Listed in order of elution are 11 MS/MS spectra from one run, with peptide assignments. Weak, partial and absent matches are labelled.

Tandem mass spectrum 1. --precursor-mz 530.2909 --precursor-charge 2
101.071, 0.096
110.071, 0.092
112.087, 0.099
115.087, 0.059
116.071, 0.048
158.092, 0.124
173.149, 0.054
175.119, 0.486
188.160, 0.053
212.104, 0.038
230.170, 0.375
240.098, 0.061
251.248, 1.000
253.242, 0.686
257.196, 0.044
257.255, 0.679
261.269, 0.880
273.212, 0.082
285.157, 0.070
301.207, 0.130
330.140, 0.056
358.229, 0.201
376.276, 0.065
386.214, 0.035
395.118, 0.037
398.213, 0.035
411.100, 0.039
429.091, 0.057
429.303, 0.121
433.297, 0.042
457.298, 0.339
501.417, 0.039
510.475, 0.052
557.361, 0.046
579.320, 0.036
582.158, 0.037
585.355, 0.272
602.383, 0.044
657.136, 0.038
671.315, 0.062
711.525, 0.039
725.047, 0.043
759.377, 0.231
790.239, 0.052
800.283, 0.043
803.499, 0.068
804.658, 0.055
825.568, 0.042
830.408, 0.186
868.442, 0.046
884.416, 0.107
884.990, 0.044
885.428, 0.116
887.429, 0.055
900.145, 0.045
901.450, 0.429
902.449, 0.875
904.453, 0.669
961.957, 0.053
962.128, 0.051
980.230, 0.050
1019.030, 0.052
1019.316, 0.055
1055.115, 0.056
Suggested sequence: [TMT6plex]-AGVQQGDR (tentative, 45%); or anything else (tentative, 55%)
Assigned peaks:
immonium Q 101.071
immonium R-NH3 112.087
y(1)-NH3 158.092
y(1) 175.119
tag ion 230.170
a(1) 273.212
int. GVQ 285.157
b(1) 301.207
y(3)-NH3 330.140
b(2) 358.229
a(3) 429.303
b(3) 457.298
a(4) 557.361
b(4) 585.355
y(7) 759.377
b(7)-NH3 868.442

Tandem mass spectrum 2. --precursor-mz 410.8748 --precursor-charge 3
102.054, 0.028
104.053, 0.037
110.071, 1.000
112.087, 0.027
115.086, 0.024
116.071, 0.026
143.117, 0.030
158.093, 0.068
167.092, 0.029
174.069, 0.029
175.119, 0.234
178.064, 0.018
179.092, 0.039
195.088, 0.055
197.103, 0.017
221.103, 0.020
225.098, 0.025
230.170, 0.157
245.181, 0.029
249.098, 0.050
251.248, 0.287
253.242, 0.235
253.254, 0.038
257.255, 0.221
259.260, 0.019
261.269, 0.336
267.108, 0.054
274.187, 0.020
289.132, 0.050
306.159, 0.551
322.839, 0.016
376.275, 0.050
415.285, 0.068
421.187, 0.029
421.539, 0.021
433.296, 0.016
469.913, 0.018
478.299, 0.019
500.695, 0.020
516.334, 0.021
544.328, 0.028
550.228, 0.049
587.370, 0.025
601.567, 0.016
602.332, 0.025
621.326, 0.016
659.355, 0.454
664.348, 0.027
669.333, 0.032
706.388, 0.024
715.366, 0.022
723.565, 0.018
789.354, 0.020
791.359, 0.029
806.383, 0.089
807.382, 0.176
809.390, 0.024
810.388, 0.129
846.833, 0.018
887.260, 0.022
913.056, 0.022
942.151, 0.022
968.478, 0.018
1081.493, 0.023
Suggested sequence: [Acetyl]-SHGK[TMT6plex]EDMR (fair, 80%); or anything else (speculative, 20%)
Assigned peaks:
a(1) 102.054
immonium M 104.053
immonium H 110.071
immonium R-NH3 112.087
y(1)-NH3 158.093
int. HG-CO 167.092
y(1) 175.119
int. HG 195.088
tag ion 230.170
b(2)-H2O 249.098
b(2) 267.108
y(2)-NH3 289.132
y(2) 306.159
int. GK[TMT6plex] 415.285
y(3) 421.187
int. GK[TMT6plex]E 544.328
y(4) 550.228
int. K[TMT6plex]ED 602.332
int. GK[TMT6plex]ED 659.355

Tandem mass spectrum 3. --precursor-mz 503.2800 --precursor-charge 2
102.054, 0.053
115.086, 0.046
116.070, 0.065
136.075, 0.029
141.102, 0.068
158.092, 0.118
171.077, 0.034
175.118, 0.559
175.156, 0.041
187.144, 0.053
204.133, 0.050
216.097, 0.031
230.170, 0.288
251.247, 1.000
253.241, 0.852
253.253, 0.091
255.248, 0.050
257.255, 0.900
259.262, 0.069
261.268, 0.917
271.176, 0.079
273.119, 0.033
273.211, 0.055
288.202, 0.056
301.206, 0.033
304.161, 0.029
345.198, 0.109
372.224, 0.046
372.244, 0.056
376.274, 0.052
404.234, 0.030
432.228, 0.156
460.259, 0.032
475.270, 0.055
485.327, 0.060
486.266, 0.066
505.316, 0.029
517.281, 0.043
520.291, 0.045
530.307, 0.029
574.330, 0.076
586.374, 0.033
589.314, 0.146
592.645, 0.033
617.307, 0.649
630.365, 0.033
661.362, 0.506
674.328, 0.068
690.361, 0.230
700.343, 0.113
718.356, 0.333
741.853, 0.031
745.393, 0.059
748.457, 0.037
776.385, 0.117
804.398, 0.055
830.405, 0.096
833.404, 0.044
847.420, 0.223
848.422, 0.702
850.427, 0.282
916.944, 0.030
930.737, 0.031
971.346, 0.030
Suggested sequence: [TMT6plex]-DSANTLR (tentative, 55%); or anything else (tentative, 45%)
Assigned peaks:
y(1)-NH3 158.092
y(1) 175.118
tag ion 230.170
y(2)-NH3 271.176
int. SAN 273.119
y(2) 288.202
b(1) 345.198
y(3)-NH3 372.224
a(2) 404.234
b(2) 432.228
a(3) 475.270
y(4)-NH3 486.266
y(5) 574.330
a(4) 589.314
b(4) 617.307
y(6) 661.362
a(5) 690.361
b(5)-H2O 700.343
b(5) 718.356

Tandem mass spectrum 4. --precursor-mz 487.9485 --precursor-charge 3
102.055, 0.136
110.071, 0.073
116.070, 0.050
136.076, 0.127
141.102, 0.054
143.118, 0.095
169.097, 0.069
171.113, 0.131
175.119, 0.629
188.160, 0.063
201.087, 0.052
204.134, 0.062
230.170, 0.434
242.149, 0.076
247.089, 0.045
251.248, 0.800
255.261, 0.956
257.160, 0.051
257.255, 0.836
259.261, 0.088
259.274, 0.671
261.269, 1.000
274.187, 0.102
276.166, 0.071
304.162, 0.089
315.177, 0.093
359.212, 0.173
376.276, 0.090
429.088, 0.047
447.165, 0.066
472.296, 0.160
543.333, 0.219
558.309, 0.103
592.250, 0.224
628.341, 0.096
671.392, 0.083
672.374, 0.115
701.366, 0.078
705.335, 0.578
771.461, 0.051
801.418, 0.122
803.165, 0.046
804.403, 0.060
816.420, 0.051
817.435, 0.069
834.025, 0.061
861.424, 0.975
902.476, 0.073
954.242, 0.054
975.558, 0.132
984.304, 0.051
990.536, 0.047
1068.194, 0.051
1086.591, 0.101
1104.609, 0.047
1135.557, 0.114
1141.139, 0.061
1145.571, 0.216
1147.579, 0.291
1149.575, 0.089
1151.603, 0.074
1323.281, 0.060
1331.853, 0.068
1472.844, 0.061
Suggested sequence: [TMT6plex]-ELAEEK[TMT6plex]ER (good, 85%); or anything else (speculative, 15%)
Chemical formula: C57[13C]8H110N14[15N]2O21
Assigned peaks:
immonium E 102.055
y(1) 175.119
tag ion 230.170
y(2) 304.162
b(1) 359.212
b(2) 472.296
b(3) 543.333
b(4) 672.374
b(5) 801.418
y(5)-NH3 902.476
y(6) 990.536
y(7)-NH3 1086.591

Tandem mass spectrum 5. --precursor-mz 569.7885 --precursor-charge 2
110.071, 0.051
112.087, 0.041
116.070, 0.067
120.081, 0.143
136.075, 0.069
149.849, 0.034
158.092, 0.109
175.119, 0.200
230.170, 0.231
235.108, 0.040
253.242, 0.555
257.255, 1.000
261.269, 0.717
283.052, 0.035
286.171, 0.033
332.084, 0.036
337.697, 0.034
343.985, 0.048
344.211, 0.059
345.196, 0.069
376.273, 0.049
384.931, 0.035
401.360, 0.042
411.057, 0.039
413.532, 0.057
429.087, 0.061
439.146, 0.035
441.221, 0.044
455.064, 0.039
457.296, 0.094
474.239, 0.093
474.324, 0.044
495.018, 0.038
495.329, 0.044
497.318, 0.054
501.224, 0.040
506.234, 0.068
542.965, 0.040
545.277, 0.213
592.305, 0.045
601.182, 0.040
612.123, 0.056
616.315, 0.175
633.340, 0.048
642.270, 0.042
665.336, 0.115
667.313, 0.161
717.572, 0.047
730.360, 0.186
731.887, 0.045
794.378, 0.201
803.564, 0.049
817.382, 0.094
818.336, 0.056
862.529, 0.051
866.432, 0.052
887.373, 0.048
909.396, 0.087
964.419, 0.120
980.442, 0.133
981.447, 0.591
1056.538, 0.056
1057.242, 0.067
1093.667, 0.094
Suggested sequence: [TMT6plex]-DEAANSFR (firm, 99%)
Chemical formula: C45[13C]4H76N13[15N]O17
Assigned peaks:
immonium R-NH3 112.087
immonium F 120.081
y(1)-NH3 158.092
y(1) 175.119
tag ion 230.170
b(1) 345.196
b(2) 474.239
y(4)-NH3 506.234
b(3) 545.277
b(4) 616.315
y(6) 665.336
b(5) 730.360
y(7) 794.378
b(6) 817.382

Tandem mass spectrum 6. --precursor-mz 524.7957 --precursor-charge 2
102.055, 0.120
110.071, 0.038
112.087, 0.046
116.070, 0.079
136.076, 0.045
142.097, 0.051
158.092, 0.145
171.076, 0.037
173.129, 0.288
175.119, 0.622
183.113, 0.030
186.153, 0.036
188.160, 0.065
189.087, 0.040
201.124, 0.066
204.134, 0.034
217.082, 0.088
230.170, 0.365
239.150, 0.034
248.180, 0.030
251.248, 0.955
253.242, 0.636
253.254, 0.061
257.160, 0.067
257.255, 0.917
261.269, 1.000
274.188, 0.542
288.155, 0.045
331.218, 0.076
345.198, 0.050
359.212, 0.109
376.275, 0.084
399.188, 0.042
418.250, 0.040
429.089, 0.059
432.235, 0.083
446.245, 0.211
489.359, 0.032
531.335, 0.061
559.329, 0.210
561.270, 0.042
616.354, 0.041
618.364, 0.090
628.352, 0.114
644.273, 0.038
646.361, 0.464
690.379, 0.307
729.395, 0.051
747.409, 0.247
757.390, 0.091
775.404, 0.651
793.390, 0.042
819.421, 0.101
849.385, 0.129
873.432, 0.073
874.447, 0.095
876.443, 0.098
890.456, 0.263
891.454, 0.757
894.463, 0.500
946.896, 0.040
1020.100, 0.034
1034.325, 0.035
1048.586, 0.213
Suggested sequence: [TMT6plex]-ESLSEVR (fair, 80%); or anything else (speculative, 20%)
Assigned peaks:
immonium E 102.055
immonium R-NH3 112.087
y(1)-NH3 158.092
y(1) 175.119
tag ion 230.170
y(2)-NH3 257.160
y(2) 274.188
int. SLS 288.155
a(1) 331.218
b(1) 359.212
a(2) 418.250
b(2) 446.245
a(3) 531.335
b(3) 559.329
a(4) 618.364
b(4)-H2O 628.352
b(4) 646.361
y(6) 690.379
a(5) 747.409
b(5)-H2O 757.390
b(5) 775.404
precursor 1048.586

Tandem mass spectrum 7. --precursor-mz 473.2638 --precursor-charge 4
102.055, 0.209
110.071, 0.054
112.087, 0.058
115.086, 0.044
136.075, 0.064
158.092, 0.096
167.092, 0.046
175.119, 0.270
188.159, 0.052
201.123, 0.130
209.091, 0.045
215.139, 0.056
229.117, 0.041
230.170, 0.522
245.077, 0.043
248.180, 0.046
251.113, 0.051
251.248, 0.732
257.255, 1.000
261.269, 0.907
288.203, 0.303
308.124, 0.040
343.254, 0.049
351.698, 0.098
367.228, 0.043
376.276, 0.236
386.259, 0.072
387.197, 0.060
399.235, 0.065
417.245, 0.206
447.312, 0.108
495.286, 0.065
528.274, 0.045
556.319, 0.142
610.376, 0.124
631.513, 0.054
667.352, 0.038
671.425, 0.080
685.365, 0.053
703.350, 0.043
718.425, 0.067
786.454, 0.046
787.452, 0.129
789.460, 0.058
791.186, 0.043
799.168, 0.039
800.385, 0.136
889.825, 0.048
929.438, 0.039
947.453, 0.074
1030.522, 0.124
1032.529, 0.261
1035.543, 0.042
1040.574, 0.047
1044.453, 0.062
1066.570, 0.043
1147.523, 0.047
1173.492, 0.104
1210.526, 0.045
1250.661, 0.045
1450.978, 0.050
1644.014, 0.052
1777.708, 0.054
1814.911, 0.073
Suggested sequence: [TMT6plex]-LK[TMT6plex]EDEDERELR (good, 95%)
Chemical formula: C74[13C]8H138N20[15N]2O28
Assigned peaks:
immonium E 102.055
immonium R-NH3 112.087
y(1)-NH3 158.092
y(1) 175.119
tag ion 230.170
y(2) 288.203
b(1) 343.254
y(5)^2 351.698
y(3)-H2O 399.235
y(3) 417.245
y(4)-NH3 556.319
y(5)-NH3 685.365
y(6)-NH3 800.385
y(7)-NH3 929.438
y(8)-NH3 1044.453
y(9)-NH3 1173.492

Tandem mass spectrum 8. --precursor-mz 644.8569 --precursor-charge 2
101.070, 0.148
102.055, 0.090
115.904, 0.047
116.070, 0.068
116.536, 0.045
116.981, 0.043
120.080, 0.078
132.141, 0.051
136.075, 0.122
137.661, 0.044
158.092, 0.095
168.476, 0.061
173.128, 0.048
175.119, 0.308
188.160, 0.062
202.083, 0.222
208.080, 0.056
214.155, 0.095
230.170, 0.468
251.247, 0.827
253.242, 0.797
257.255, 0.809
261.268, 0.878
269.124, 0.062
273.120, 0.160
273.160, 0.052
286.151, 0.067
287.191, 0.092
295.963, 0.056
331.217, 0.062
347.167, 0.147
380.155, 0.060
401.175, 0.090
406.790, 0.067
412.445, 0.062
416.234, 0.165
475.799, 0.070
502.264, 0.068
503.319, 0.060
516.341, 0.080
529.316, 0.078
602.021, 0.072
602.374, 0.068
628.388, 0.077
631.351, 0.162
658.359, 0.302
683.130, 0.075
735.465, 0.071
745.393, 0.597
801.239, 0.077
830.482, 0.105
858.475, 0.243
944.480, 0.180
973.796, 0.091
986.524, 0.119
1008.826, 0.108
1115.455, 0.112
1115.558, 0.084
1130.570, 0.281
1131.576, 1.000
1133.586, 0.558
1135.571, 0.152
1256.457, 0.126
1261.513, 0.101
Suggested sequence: [TMT6plex]-GEIESLQQR (good, 95%)
Chemical formula: C51[13C]4H94N15[15N]O19
Assigned peaks:
immonium Q 101.070
immonium E 102.055
y(1)-NH3 158.092
y(1) 175.119
tag ion 230.170
y(2)-NH3 286.151
b(1) 287.191
b(2) 416.234
b(3) 529.316
y(5) 631.351
b(4) 658.359
b(5) 745.393
a(6) 830.482
b(6) 858.475

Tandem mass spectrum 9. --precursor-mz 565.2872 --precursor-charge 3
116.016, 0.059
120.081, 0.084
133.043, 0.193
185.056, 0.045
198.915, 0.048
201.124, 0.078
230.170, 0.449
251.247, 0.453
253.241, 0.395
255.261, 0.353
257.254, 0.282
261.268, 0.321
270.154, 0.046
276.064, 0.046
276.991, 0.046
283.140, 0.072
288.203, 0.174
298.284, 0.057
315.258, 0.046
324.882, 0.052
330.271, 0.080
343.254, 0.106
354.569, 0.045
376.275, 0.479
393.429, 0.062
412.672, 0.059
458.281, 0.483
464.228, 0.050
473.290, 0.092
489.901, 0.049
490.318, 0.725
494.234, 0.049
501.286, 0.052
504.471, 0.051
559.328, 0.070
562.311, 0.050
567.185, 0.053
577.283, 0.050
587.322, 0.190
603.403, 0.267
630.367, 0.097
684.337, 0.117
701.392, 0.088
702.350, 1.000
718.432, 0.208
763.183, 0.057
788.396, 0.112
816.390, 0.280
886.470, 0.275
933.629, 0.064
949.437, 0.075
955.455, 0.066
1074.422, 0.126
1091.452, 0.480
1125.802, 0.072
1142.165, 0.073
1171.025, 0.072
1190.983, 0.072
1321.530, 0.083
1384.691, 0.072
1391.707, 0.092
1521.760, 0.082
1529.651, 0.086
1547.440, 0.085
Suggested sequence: [TMT6plex]-LDEDNC[Carbamidomethyl]DLNK[TMT6plex] (firm, 99%)
Chemical formula: C64[13C]8H118N16[15N]2O26S
Assigned peaks:
immonium C(cam) 133.043
tag ion 230.170
int. C[Carbamidomethyl]D 276.064
a(1) 315.258
b(1) 343.254
y(1) 376.275
b(2) 458.281
y(2)-NH3 473.290
y(2) 490.318
a(3) 559.328
b(3) 587.322
y(3) 603.403
b(4)-H2O 684.337
b(4) 702.350
y(4) 718.432
a(5) 788.396
b(5) 816.390
b(7)-NH3 1074.422
b(7) 1091.452

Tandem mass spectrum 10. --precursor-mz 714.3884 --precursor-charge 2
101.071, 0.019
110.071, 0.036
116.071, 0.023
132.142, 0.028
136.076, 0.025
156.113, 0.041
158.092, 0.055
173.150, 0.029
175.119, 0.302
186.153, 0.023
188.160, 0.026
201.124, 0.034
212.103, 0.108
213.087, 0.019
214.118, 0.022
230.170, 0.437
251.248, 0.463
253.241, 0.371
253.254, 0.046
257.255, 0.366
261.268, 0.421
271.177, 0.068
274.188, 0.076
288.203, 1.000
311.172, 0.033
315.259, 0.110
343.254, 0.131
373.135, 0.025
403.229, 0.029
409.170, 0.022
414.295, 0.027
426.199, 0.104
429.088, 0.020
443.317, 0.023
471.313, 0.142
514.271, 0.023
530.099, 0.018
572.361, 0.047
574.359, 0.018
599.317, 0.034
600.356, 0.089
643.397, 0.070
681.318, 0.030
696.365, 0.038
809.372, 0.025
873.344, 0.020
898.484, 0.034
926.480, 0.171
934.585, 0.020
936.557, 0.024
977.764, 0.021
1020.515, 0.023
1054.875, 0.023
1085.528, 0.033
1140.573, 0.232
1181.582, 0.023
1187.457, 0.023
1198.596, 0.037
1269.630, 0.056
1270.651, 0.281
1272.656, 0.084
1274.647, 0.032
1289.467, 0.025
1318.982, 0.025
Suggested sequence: [TMT6plex]-LQEDPNVDIR (good, 90%)
Chemical formula: C58[13C]4H103N16[15N]O21
Assigned peaks:
immonium Q 101.071
y(1)-NH3 158.092
y(1) 175.119
tag ion 230.170
y(2)-NH3 271.177
y(2) 288.203
int. PNV 311.172
a(1) 315.259
b(1) 343.254
int. QED 373.135
y(3) 403.229
int. DPNV 426.199
a(2) 443.317
b(2) 471.313
a(3) 572.361
y(5)-NH3 599.317
b(3) 600.356
y(6)-NH3 696.365
a(6) 898.484
b(6) 926.480
y(9) 1085.528
b(8) 1140.573

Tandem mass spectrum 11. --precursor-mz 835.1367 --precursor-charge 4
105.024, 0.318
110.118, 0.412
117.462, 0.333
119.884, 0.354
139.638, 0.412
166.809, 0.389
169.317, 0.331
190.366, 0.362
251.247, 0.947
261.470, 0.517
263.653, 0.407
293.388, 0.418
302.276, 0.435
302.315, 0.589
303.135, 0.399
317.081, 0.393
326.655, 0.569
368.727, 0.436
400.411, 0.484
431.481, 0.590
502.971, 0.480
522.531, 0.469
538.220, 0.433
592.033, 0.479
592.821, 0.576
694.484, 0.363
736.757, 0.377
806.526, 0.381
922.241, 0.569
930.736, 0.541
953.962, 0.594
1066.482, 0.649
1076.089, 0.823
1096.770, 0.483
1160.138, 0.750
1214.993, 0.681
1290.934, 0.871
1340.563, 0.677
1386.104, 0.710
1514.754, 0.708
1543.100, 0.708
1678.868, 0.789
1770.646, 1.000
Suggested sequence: no reliable match

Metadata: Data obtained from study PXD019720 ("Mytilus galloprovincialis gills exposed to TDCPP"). Sample source (organism): Mytilus galloprovincialis. Conditions of this sample: run type: fraction series; material: gills; mixed conditions: control, solvent control (acetone) and TDCPP 10 µg/L at 7 and 28 days; extract: high pH reversed-phase peptide fraction; fraction: fraction 1. The protease here was trypsin. Spectrometer: LTQ Orbitrap Elite.